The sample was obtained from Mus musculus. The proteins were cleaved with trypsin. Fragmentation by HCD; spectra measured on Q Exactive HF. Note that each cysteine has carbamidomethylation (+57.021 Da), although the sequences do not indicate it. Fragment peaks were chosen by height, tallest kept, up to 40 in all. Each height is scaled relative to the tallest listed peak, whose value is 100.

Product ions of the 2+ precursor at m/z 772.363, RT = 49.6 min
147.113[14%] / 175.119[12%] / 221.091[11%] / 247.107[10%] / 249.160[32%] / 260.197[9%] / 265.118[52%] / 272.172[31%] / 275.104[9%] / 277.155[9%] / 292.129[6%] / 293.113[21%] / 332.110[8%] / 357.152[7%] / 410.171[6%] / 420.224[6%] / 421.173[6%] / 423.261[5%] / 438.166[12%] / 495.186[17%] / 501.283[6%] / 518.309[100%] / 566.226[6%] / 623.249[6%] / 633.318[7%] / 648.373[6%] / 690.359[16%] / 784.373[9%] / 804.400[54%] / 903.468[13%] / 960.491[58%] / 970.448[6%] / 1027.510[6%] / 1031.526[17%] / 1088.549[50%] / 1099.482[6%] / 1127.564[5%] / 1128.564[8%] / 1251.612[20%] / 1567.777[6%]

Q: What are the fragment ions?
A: y1 +R = 175.119, y4 +PVF = 518.309, y6 +GD = 690.359, y7 +N = 804.400, y8 +V = 903.468, y9 +G = 960.491, y10 +A = 1031.526, y11 +G = 1088.549, y12 +Y = 1251.612, b2 +EY = 293.113, y4-NH3 = 501.283, b2-H2O = 275.104, b3-H2O = 438.166, b4-H2O = 495.186, b5-H2O = 566.226, b6-H2O = 623.249, a2 = 265.118, internal YG = 221.091, internal YGA = 292.129

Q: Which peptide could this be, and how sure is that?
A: EYYGAGVNGDPVFR
Reliability: confident, 99%